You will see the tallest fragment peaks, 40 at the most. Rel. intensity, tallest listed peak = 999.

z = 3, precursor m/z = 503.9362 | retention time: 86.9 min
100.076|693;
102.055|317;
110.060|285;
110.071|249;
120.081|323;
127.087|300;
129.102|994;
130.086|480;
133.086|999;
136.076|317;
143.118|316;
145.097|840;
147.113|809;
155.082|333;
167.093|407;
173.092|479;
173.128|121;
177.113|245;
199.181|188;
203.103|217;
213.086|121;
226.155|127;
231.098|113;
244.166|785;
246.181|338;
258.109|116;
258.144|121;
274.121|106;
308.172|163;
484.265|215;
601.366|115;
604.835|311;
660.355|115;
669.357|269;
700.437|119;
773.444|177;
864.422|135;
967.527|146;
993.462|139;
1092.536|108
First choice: ATEGAIH(+57.02)AVEEVVK (0.70); else ATEGAIHAVE(+57.02)EVVK (0.10); else ATEGAIHAVEE(+57.02)VVK (0.10)
The doubt is over which residue is modified.
Protein match: Protein FAM25A (FAM25A, B3EWG3)
Residues: 20-33
Taxon: Homo sapiens
What each peak is for the leading candidate:
y1 147.11
y2 246.18
y3²⁺ 173.13
y7 773.44
y8 967.53
y8²⁺ 484.27
y11²⁺ 604.84
y12²⁺ 669.36
b2 173.09
y1-H2O 129.10
y1-NH3 130.09
y12-H2O²⁺ 660.36
b2-H2O 155.08
a2 145.10
int(EGA) 258.11
imm. E 102.06
imm. H 110.07

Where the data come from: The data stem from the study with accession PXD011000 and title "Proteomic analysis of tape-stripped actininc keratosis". The sample comes from Homo sapiens. The study evaluates tape stripping of the stratum corneum as a non-invasive way to profile the skin proteome in actinic keratosis. Tape strips from lesional and normal skin of five patients were analysed by label-free LC-MS/MS, each in two technical replicate injections. The proteins were cleaved with trypsin. Data were collected with HCD fragmentation on Q Exactive.